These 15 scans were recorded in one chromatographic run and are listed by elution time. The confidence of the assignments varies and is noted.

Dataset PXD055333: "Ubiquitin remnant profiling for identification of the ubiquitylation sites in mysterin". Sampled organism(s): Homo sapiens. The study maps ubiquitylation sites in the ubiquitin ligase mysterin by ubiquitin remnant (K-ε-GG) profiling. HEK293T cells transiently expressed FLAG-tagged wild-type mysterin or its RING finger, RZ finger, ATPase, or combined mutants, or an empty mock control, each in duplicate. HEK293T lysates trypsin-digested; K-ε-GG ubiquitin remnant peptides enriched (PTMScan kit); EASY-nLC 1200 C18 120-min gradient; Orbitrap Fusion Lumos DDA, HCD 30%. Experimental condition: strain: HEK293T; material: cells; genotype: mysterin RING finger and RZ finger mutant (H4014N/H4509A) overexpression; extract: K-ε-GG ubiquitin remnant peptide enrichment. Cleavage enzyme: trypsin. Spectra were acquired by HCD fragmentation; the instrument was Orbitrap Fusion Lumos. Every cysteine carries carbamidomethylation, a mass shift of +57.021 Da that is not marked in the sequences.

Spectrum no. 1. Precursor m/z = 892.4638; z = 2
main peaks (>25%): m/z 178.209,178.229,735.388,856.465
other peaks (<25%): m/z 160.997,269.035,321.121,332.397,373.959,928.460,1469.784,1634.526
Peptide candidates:
#1 KGEPHHELPPGSTK(gg)R	0.60
Measured neutral mass: 1782.913 Da
Peaks accounted for: y7 (856.465); y12(2+) (735.388); b8 (928.460); y12 (1469.784)

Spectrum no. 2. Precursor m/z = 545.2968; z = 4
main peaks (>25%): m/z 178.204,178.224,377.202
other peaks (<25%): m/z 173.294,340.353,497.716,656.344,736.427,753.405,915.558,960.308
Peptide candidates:
#1 IKERVEEK(gg)EGIPPQQQR	0.30
#2 IK(gg)ERVEEKEGIPPQQQR	0.30
The fragments leave the site open.
Measured neutral mass: 2177.158 Da
Peaks accounted for, taking the likeliest candidate: y6(2+) (377.202); y6 (753.405); y5 (656.344)

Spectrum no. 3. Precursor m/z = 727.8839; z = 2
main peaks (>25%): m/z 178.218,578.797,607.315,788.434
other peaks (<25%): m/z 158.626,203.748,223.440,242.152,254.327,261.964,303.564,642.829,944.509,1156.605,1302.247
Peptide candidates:
#1 LGAGPDGVEEIK(gg)R	0.90
Chemical formula: C61H103N19O22
Monoisotopic mass: 1453.7525 Da
Precursor error: +0.5 ppm
Backbone bonds with an ion: 5 of 12
Measured neutral mass: 1453.753 Da
Order not fixed by the main ion series: L1-G2, P5-D6, G7-V8, E9-R13
Peaks accounted for: y5 (788.434); y9(2+) (578.797); y10(2+) (607.315); y7 (944.509); y9 (1156.605); y11(2+) (642.829); b3 (242.152)

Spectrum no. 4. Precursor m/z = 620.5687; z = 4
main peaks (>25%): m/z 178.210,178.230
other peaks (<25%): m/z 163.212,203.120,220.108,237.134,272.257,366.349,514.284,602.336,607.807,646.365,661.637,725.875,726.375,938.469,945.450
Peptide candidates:
#1 VHPNSVHICAVVVEYETK(gg)AGR	0.90
Chemical formula: C107H171N33O33S
Monoisotopic mass: 2478.2438 Da
Precursor error: +0.8 ppm
Backbone bonds with an ion: 5 of 20
Measured neutral mass: 2478.246 Da
Order not fixed by the main ion series: V1-H2, P3-V11, V12-E14, Y15-E16, T17-K18, A19-R21
Peaks accounted for: b11(2+) (607.807); b18(3+) (726.375); b2 (237.134); y5 (646.365); y7 (938.469)

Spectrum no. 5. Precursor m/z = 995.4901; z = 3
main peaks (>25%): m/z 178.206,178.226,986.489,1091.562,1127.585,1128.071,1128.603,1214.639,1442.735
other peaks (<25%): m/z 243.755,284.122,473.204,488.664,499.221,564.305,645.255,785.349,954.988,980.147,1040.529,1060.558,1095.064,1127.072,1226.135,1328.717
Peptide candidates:
#1 ATESGAQSAPLPM(ox)EGVDISPK(gg)QDEGVLK	0.55
#2 ATESGAQSAPLPM(ox)EGVDISPKQDEGVLK(gg)	0.05
The fragments leave the site open.
Measured neutral mass: 2983.448 Da
Peaks accounted for, taking the likeliest candidate: y17(2+) (986.489); y19(2+) (1091.562); y9 (1127.585); y10 (1214.639); y12 (1442.735); int. PM(ox)EGVD (645.255); y9(2+) (564.305); y20(2+) (1127.072); b9-18 (785.349); b3-18 (284.122); b6-18 (499.221)

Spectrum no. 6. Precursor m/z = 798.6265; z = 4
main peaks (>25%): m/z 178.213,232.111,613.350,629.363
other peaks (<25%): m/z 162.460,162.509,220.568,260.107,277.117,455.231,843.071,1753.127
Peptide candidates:
#1 CVFEMPNENDKLNDMEPSK(gg)AVPLNASK	0.55
Measured neutral mass: 3190.477 Da
Peaks accounted for: a2 (232.111); y6 (629.363); y11(2+) (613.350); int. FE (277.117); b2 (260.107)

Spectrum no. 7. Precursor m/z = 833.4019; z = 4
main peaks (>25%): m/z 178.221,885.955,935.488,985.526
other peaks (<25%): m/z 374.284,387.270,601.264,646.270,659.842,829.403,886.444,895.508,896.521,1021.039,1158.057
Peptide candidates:
#1 CPTDELSLTNCAVVNEK(gg)DFQSGQHVIVR	0.60
Measured neutral mass: 3329.578 Da
Peaks accounted for: y14(2+) (885.955); y15(2+) (935.488); y3 (387.270); y8 (895.508)

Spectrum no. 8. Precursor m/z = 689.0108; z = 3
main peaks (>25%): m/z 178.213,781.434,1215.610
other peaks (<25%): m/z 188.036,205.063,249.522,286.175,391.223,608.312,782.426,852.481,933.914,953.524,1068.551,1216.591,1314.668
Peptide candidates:
#1 GM(ox)NFSVVVFDTAPTGHTLR	0.90
Chemical formula: C91H141N25O28S
Monoisotopic mass: 2064.0099 Da
Precursor error: +0.3 ppm
Backbone bonds with an ion: 7 of 18
Measured neutral mass: 2064.011 Da
Order not fixed by the main ion series: G1-M2, N3-V7, P13-R19
Peaks accounted for: y7 (781.434); y11 (1215.610); y11(2+) (608.312); y12 (1314.668); y10 (1068.551); y8 (852.481); int. SVV (286.175); y7(2+) (391.223); b2 (205.063); y9 (953.524)

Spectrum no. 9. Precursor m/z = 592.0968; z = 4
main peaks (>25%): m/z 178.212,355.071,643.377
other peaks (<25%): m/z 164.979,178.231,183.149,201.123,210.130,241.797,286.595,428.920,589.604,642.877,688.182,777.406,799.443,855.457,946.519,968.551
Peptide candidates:
#1 EALK(gg)EAVILPIKFPHLFTGK	0.90
Chemical formula: C113H181N27O28
Monoisotopic mass: 2364.3569 Da
Precursor error: +0.5 ppm
Backbone bonds with an ion: 5 of 19
Measured neutral mass: 2364.358 Da
Order not fixed by the main ion series: E1-V7, P10-K12, P14-K20
Peaks accounted for: y11(2+) M+1 (643.377); y11(2+) (642.877); y7 (799.443); y8 (946.519); y11(3+) (428.920); b7 (855.457); b8 (968.551)

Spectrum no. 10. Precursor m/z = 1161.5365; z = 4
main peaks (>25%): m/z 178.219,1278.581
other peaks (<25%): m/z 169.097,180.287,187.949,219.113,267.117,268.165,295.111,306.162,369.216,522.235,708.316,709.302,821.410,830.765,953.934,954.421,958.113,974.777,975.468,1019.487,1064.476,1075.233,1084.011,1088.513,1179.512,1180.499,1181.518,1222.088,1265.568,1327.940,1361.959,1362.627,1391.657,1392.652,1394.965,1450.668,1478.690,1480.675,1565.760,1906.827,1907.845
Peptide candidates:
#1 YMPAVTSTPTVNQHETSTSK(gg)SVFEPEDSSIVDNELWSEMR	0.90
Chemical formula: C198H304N52O73S2
Monoisotopic mass: 4642.1116 Da
Precursor error: +1.1 ppm
Backbone bonds with an ion: 11 of 39
Measured neutral mass: 4642.117 Da
Order not fixed by the main ion series: Y1-M2, P3-E24, P25-S28, N33-E34, S37-E38, M39-R40
Peaks accounted for: y10 (1278.581); y9 (1179.512); a2 (267.117); y16 M+1 (1907.845); y5 (708.316); y16(2+) (953.934); y4 (522.235); int. PAV (268.165); y16 (1906.827); b22-18(2+) (1222.088); y8 (1064.476); y11 M+1 (1392.652); y11 (1391.657); b2 (295.111); y12 (1478.690); y6 (821.410); int. PAVT (369.216); y2 (306.162)

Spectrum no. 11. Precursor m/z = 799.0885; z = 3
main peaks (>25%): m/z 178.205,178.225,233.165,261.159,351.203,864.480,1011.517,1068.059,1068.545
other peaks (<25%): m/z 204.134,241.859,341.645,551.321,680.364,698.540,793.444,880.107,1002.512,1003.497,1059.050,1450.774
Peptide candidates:
#1 LFIGGLNTETNEK(gg)ALETVFGK	0.90
Chemical formula: C107H171N27O35
Monoisotopic mass: 2394.2431 Da
Precursor error: +0.2 ppm
Backbone bonds with an ion: 9 of 20
Measured neutral mass: 2394.244 Da
Order not fixed by the main ion series: L1-F2, G4-E9, T10-K13, T17-V18, G20-K21
Peaks accounted for: a2 (233.165); b2 (261.159); y18(2+) (1011.517); y19(2+) (1068.059); y8 (864.480); y3 (351.203); y12 (1450.774); y6 (680.364); y7 (793.444); y18-18(2+) (1002.512); y19-18(2+) (1059.050); y5 (551.321); y2 (204.134)

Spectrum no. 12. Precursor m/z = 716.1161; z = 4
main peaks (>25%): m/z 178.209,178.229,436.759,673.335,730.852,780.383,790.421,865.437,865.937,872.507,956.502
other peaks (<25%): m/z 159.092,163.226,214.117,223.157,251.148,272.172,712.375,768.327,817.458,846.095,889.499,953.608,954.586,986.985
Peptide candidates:
#1 K(gg)LTWFVNEGLVDGWDDPRFPTVR	0.90
Chemical formula: C132H193N35O37
Monoisotopic mass: 2860.4297 Da
Precursor error: +2.0 ppm
Backbone bonds with an ion: 7 of 22
Measured neutral mass: 2860.435 Da
Order not fixed by the main ion series: K1-F5, N7-E8, G9-L10, G13-D16, P17-R23
Peaks accounted for: y7(2+) (436.759); y12(2+) (730.852); y13(2+) (780.383); y15(2+) M+1 (865.937); y11(2+) (673.335); y15(2+) (865.437); y7 (872.507); b5 (790.421); b6 (889.499); y17(2+) (986.985); Imm-W (159.092); int. VN (214.117)

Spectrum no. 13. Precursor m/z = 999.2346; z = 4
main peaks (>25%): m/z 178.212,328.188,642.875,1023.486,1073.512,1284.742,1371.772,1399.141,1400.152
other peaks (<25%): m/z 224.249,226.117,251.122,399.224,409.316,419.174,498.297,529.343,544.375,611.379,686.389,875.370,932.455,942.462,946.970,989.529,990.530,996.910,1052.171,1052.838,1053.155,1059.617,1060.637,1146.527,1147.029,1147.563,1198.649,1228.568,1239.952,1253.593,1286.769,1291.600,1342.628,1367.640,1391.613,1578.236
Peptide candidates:
#1 VDIVAINDPFIDLNYM(ox)VYMFQYDSTHGKFHGTVK	0.55
#2 VDIVAINDPFIDLNYMVYM(ox)FQYDSTHGKFHGTVK	0.05
The fragments leave the site open.
Measured neutral mass: 3992.909 Da
Peaks accounted for, taking the likeliest candidate: y17(2+) (1023.486); y23(2+) (1399.141); b3 (328.188); y19(2+) M+1 (1147.029); b6 (611.379); y11 (1198.649); b5 (498.297); y26(3+) (1052.171); y19(2+) (1146.527)

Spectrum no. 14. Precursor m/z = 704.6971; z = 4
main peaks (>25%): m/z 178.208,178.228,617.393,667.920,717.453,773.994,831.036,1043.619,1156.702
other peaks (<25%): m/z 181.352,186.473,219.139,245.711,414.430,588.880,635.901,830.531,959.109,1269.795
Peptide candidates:
#1 VVFLKQLASGLLLVTGPLVLNRVPLR	0.90
Chemical formula: C133H231N35O31
Monoisotopic mass: 2814.7575 Da
Precursor error: +0.6 ppm
Backbone bonds with an ion: 8 of 25
Measured neutral mass: 2814.759 Da
Order not fixed by the main ion series: V1-A8, S9-G10, P17-R26
Peaks accounted for: y14(2+) (773.994); y13(2+) (717.453); y12(2+) (667.920); y11(2+) (617.393); b11 (1156.702); b10 (1043.619); y15(2+) M+1 (831.036); y15(2+) (830.531); b12 (1269.795); y10(2+) (588.880); y18(2+) (959.109)

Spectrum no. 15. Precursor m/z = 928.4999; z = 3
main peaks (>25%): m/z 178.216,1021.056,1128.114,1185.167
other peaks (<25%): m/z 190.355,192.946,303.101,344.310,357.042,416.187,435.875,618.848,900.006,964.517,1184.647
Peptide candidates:
#1 (ac)-MELITILEK(gg)TVSPDRLELEAAQK	0.45
#2 (ac)-MELITILEKTVSPDRLELEAAQK(gg)	0.15
The fragments leave the site open.
Measured neutral mass: 2782.478 Da
Peaks accounted for, taking the likeliest candidate: y19(2+) (1128.114); y17(2+) (1021.056); y16(2+) (964.517); b3 (416.187); y20(2+) (1184.647); b2 (303.101)